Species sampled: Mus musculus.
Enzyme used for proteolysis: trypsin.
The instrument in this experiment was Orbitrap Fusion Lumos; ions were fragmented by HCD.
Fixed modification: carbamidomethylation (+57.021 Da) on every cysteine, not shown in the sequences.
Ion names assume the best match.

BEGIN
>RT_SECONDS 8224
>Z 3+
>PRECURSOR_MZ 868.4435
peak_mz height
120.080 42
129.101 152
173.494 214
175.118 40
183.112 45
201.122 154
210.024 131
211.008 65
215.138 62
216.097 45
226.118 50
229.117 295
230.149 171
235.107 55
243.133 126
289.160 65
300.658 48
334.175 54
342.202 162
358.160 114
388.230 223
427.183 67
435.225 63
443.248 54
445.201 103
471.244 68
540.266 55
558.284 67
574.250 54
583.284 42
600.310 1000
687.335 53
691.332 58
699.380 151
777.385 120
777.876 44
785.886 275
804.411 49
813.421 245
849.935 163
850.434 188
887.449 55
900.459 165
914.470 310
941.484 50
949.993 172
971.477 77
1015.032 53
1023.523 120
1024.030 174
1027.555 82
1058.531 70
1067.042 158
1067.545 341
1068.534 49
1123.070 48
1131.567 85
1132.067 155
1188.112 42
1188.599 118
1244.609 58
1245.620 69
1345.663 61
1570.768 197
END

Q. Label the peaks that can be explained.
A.
120.080 imm F
175.118 y(1)
201.122 a(2)
215.138 int. LT
216.097 int. TN
226.118 int. PQ
229.117 b(2)
230.149 int. TK
235.107 int. SF
243.133 int. LE
289.160 y(2)
300.658 y(5)++
334.175 int. SFV
342.202 b(3)
358.160 int. DLE
388.230 y(3)
435.225 int. SFVT
443.248 a(4)
471.244 b(4)
540.266 b(5)-H2O
558.284 b(5)
583.284 y(5)-NH3
600.310 y(5)
687.335 b(6)-H2O
699.380 y(6)
777.385 y(14)-NH3++
785.886 y(14)++
804.411 b(7)
813.421 y(7)
849.935 y(15)++
850.434 y(15)++ 13C
887.449 b(8)-H2O
900.459 y(16)++
914.470 y(8)
941.484 y(17)-NH3++
949.993 y(17)++
1023.523 y(18)++
1024.030 y(18)++ 13C
1027.555 y(9)
1058.531 y(19)-NH3++
1067.042 y(19)++
1067.545 y(19)++ 13C
1131.567 y(20)++
1132.067 y(20)++ 13C
1188.112 y(21)++
1244.609 y(11)
1245.620 y(22)++
1345.663 y(12)
1570.768 y(14)

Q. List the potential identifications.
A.
#1 IDLESFVTKPQTGCLTNVPDVNR [confident]